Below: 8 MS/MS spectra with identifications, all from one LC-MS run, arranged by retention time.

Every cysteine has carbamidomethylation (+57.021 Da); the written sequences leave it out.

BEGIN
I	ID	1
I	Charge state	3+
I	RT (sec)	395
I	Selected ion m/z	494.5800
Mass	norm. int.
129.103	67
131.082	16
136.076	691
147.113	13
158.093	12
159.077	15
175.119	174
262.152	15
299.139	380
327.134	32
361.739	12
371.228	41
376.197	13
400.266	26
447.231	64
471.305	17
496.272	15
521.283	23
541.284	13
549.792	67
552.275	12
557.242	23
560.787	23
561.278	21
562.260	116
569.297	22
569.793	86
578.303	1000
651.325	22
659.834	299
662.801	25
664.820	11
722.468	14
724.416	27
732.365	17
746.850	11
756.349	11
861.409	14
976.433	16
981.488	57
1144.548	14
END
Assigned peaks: 136.076 Y immonium; 158.093 y1-17; 175.119 y1; 299.139 a2; 327.134 b2; 371.228 y7(2+); 400.266 y3; 471.305 y4; 521.283 y10(2+); 541.284 y11-17(2+); 549.792 y11(2+); 569.297 y12-18(2+); 569.793 y12-17(2+); 578.303 y12(2+); 651.325 y13-17(2+); 659.834 y13(2+); 724.416 y7-17
ID: YYGGGNEGGRAPKR (firm, 99%)
Calculated mass: 1480.7171 Da
Backbone bonds with an ion: 8 of 13
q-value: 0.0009
Order not shown by the fragments: G5-E7, G8-R10, P12-K13

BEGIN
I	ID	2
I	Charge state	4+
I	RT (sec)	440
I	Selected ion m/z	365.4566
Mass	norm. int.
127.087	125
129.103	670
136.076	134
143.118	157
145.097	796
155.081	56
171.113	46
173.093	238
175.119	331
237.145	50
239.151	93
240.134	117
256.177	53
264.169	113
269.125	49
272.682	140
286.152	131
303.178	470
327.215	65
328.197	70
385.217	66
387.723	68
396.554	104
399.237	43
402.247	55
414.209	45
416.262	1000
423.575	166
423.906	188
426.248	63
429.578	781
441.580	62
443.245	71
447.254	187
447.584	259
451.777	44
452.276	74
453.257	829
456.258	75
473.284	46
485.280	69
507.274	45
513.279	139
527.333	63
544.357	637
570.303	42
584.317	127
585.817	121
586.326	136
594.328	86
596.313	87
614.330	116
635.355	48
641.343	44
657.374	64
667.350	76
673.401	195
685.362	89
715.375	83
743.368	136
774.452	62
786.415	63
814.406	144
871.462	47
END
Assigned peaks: 143.118 int(AV-28); 145.097 a2; 155.081 b2-18; 171.113 int(AV); 173.093 b2; 175.119 y1; 256.177 int(VR); 264.169 y4-17(2+); 272.682 y4(2+); 286.152 y2-17; 303.178 y2; 327.215 int(AVR); 328.197 y5-18(2+); 385.217 int(VRE); 387.723 y6(2+); 396.554 y9(3+); 399.237 y3-17; 414.209 int(REQ); 416.262 y3; 429.578 y10(3+); 443.245 y7-17(2+); 453.257 y11(3+); 456.258 int(AVRE); 507.274 y8-18(2+); 513.279 int(VREQ); 527.333 y4-17; 544.357 y4; 570.303 b10-17(2+); 585.817 y9-17(2+); 594.328 y9(2+); 635.355 y10-17(2+); 667.350 b6-18; 673.401 y5; 685.362 b6; 774.452 y6; 786.415 b7
ID: TAVREQTEKLQR (firm, 99%)
Calculated mass: 1457.7950 Da
Backbone bonds with an ion: 9 of 11
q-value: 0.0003
Order not shown by the fragments: R4-Q6

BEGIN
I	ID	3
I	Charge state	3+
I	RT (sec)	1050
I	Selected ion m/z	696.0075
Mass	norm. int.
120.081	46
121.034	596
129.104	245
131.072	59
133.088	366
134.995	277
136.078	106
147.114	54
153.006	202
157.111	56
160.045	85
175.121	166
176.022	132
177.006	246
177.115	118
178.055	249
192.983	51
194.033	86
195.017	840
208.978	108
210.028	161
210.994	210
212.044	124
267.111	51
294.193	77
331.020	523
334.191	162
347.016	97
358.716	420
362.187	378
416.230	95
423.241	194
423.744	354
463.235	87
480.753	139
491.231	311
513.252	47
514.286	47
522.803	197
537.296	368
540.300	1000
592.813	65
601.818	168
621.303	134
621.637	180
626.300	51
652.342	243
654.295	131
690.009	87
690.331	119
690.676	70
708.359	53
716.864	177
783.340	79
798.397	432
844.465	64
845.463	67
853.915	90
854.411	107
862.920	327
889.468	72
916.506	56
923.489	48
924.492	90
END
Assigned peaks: 136.078 Y immonium; 157.111 y1-18; 175.121 y1; 294.193 y4(2+); 334.191 a3; 358.716 y5(2+); 362.187 b3; 416.230 y6(2+); 463.235 a4; 480.753 y7(2+); 491.231 b4; 537.296 y8(2+); 592.813 y9-18(2+); 601.818 y9(2+); 621.303 y14(3+); 621.637 y14(3+) M+1; 626.300 a5; 652.342 y10(2+); 654.295 b5; 690.009 precursor-18(3+); 690.331 precursor-17(3+); 716.864 y11(2+); 783.340 b6; 798.397 y12(2+); 853.915 y13-18(2+); 854.411 y13-17(2+); 862.920 y13(2+)
ID: (-17.03)-QLHEYETELEDERKQR (good, 90%)
Calculated mass: 2084.9763 Da
Backbone bonds with an ion: 12 of 15
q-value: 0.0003
Order not shown by the fragments: Q1-L2, R13-Q15

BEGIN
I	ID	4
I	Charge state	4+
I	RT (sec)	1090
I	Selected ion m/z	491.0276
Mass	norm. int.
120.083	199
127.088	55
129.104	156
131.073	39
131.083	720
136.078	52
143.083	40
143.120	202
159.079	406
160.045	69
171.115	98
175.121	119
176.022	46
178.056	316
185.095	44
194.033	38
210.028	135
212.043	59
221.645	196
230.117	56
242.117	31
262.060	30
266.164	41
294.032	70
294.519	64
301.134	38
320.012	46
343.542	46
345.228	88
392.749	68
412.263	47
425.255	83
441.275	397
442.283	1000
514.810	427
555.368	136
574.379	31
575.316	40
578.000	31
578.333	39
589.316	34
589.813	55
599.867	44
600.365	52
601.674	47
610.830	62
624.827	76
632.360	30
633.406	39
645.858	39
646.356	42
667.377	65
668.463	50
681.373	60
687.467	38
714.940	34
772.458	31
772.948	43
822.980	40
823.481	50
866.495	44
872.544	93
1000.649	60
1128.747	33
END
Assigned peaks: 120.083 F immonium; 131.083 a2; 136.078 Y immonium; 143.083 int(AA); 143.120 int(GL-28); 159.079 b2; 171.115 int(GL); 175.121 y1; 221.645 y4(2+); 230.117 b3; 266.164 int(HK); 301.134 int(YH); 345.228 y3; 425.255 y4-17; 442.283 y4; 555.368 y5; 578.000 y15(3+); 578.333 y15(3+) M+1; 601.674 y16(3+); 633.406 y11(2+); 668.463 y6; 714.940 y12(2+); 772.458 y13(2+); 822.980 y14(2+); 823.481 y14(2+) M+1; 866.495 y15(2+); 872.544 y8; 1000.649 y9; 1128.747 y10
ID: SAASTDYHKKGFIIPGLR (good, 90%)
Calculated mass: 1960.0530 Da
Backbone bonds with an ion: 14 of 17
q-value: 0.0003
Order not shown by the fragments: S1-A2, G11-F12, G16-L17

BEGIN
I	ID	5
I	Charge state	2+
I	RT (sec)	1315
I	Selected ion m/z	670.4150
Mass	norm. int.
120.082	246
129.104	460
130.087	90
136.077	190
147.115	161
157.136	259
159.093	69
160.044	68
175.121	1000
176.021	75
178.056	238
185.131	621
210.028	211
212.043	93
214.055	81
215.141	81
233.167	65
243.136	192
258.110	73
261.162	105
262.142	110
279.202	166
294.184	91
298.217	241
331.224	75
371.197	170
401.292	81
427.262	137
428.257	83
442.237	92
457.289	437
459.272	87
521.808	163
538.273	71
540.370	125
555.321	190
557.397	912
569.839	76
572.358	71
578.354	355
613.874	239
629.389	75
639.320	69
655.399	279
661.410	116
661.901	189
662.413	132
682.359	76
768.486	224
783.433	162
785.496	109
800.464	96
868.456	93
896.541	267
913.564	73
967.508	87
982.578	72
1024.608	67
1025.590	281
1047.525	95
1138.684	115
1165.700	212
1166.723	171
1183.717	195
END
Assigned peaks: 157.136 a2; 175.121 y1; 185.131 b2; 215.141 int(LE-28); 243.136 int(LE); 258.110 int(EQ); 298.217 b3; 331.224 y2; 371.197 int(LEQ); 427.262 b4; 442.237 int(ALEQ); 457.289 y7(2+); 521.808 y8(2+); 540.370 y4-17; 555.321 b5; 557.397 y4; 569.839 y9-17(2+); 578.354 y9(2+); 613.874 y10(2+); 655.399 y5-17; 661.410 precursor-18(2+); 661.901 precursor-17(2+); 768.486 y6-17; 783.433 b7; 896.541 y7-17; 913.564 y7; 1024.608 y8-18; 1025.590 y8-17; 1138.684 y9-17; 1165.700 b10
ID: LALEQIDLIRR (good, 90%)
Calculated mass: 1338.7983 Da
Backbone bonds with an ion: 8 of 10
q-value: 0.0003
Order not shown by the fragments: I6-D7

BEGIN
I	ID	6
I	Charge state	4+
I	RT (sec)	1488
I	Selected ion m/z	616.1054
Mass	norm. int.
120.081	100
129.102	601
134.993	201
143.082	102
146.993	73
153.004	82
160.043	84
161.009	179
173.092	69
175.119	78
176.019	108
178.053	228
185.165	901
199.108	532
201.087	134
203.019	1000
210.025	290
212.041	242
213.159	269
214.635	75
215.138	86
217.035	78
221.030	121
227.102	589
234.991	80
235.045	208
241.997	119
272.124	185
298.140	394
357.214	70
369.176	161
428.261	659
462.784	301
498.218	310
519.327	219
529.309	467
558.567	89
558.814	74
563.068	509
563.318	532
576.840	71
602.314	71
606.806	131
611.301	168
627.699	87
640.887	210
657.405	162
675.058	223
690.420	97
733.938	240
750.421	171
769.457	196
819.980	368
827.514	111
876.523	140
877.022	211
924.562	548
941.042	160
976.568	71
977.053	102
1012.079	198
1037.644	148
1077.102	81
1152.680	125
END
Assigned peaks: 143.082 int(AA); 173.092 int(TA); 175.119 y1; 185.165 a2; 199.108 int(TP); 201.087 int(EA); 213.159 b2; 214.635 y4(2+); 215.138 int(IT); 227.102 int(PE); 272.124 int(EAA); 298.140 int(PEA); 357.214 int(KDL); 369.176 int(PEAA); 428.261 y4; 462.784 y9(2+); 498.218 int(PEAAE); 519.327 y10(2+); 529.309 y5; 563.068 y22(4+); 563.318 b6-18; 576.840 y11(2+); 611.301 int(PEAAEI); 627.699 y18(3+); 640.887 y12(2+); 657.405 y6; 675.058 y20(3+); 690.420 y13(2+); 733.938 y14(2+); 750.421 y22(3+); 769.457 y15(2+); 819.980 y16(2+); 827.514 y8; 876.523 y17(2+); 877.022 y17(2+) M+1; 924.562 y9; 941.042 y18(2+); 976.568 y19(2+); 1012.079 y20(2+); 1037.644 y10; 1152.680 y11
ID: LVPEAAEITASVKDLPGLKTPVGR (firm, 99%)
Calculated mass: 2460.3952 Da
Backbone bonds with an ion: 18 of 23
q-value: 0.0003
Order not shown by the fragments: L1-V2, P3-E4, G17-L18, P21-G23

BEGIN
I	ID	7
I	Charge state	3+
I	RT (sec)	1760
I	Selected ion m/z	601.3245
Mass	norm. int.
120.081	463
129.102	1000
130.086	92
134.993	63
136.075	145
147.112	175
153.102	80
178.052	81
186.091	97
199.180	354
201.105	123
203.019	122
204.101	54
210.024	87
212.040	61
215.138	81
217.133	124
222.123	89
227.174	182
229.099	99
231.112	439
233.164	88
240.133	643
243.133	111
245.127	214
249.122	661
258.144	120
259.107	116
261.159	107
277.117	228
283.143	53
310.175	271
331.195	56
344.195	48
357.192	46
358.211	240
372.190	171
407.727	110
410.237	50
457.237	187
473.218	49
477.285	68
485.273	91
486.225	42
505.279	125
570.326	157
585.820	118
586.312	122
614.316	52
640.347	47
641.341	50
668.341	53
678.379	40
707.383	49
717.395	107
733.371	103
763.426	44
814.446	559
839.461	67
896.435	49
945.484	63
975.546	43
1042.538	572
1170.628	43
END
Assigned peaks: 120.081 F immonium; 129.102 y1-18; 130.086 y1-17; 136.075 Y immonium; 147.112 y1; 199.180 int(LI-28); 201.105 int(PM-28); 215.138 int(IE-28); 217.133 int(PF-28); 227.174 int(LI); 229.099 int(PM); 233.164 int(FL-28); 240.133 int(EK-18); 243.133 int(IE); 245.127 int(PF); 249.122 a2; 258.144 int(EK); 259.107 b2-18; 261.159 int(FL); 277.117 b2; 310.175 y2; 357.192 int(KPM); 358.211 int(PFL); 372.190 b3-18; 407.727 y6(2+); 473.218 int(PMPF); 485.273 b4-18; 505.279 int(PFLF); 570.326 y4; 585.820 y9(2+); 614.316 b5-18; 641.341 y10-18(2+); 668.341 int(PFLFY); 717.395 y5; 733.371 int(PMPFLF); 763.426 y12(2+); 814.446 y6; 839.461 b7-18; 945.484 y7; 1042.538 y8; 1170.628 y9
ID: EFLIEKPMPFLFYK (firm, 99%)
Calculated mass: 1800.9525 Da
Backbone bonds with an ion: 9 of 13
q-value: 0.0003
Order not shown by the fragments: E1-F2, L3-E5, L11-F12

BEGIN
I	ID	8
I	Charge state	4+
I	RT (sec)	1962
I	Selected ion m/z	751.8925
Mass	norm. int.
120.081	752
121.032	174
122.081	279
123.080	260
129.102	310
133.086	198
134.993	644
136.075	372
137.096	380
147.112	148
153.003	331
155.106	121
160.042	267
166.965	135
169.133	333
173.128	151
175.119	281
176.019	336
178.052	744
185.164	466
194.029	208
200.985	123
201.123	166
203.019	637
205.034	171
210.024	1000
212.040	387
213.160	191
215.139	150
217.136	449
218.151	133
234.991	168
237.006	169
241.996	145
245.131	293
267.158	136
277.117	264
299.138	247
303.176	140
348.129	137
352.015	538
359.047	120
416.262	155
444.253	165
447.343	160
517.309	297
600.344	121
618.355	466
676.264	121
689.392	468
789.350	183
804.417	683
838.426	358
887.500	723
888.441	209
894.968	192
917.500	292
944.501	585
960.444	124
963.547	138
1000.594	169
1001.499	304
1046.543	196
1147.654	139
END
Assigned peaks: 120.081 F immonium; 136.075 Y immonium; 175.119 y1; 217.136 a2; 245.131 b2; 303.176 y2; 416.262 y3; 517.309 y4; 600.344 y5-18; 618.355 y5; 689.392 y6; 804.417 y7; 838.426 y15-17(2+); 917.500 y8; 1046.543 y9
ID: IMYTLVSVPHGNDIASLFELDATTLQR (good, 90%)
Calculated mass: 3003.5376 Da
Backbone bonds with an ion: 10 of 26
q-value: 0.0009
Order not shown by the fragments: I1-M2, Y3-F18

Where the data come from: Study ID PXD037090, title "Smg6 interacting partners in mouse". The sample was prepared from Mus musculus. Sample details: material: testis lysate; treatment: immunoprecipitation with anti-SMG7. The digesting enzyme was trypsin. The measurements used LTQ Orbitrap Elite as the mass spectrometer and HCD for fragmentation.